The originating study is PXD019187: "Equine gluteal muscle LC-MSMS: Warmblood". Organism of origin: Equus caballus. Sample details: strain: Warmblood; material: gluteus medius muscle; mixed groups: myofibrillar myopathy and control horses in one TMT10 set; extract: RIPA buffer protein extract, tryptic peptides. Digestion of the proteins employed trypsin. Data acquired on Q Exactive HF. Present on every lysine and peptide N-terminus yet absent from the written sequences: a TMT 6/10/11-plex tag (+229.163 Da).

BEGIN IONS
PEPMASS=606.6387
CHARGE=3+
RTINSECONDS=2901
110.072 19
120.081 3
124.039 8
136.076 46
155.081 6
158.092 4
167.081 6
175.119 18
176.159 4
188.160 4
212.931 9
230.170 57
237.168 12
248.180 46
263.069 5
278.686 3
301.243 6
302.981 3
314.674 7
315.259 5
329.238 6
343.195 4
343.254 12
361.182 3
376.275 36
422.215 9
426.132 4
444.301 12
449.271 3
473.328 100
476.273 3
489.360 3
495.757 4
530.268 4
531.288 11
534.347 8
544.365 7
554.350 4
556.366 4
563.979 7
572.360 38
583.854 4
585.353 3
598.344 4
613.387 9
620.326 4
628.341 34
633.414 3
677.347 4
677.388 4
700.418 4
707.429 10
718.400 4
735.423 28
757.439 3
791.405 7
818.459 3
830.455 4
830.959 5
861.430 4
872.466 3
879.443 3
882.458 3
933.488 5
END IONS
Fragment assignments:
* 376.275 = y1 +K
* 473.328 = y2 +P
* 237.168 = y2++
* 677.388 = y4 +GM(ox)
* 343.254 = b1 +L
* 444.301 = b2 +T
* 572.360 = b3 +Q
* 735.423 = b4 +Y
* 882.458 = b5 +M(ox)
* 556.366 = y3-CH4SO
* 613.387 = y4-CH4SO
* 700.418 = y5-CH4SO
* 757.439 = y6-CH4SO
* 872.466 = y7-CH4SO
* 554.350 = b3-H2O
* 718.400 = b4-NH3
* 818.459 = b5-CH4SO
* 933.488 = b6-CH4SO
* 315.259 = a1
* 544.365 = a3
* 707.429 = a4
* 263.069 = internal M(ox)D
* 426.132 = internal YM(ox)D
* 136.076 = Imm-Y
* 230.170 = intact tag
Suggested sequence: LTQYM(ox)DGSGM(ox)PK
Probability: 99%
Formula: C72[13C]8H130N16[15N]2O25S2
Error: -8.9 ppm
Cleavages seen: 8 of 11
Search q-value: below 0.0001
Protein match: calcium/calmodulin-dependent protein kinase (CAMK2D, A0A3Q2I0K4)
Observed mass: 1816.894 Da
Order not fixed by the main ion series: D6-S8, G9-M10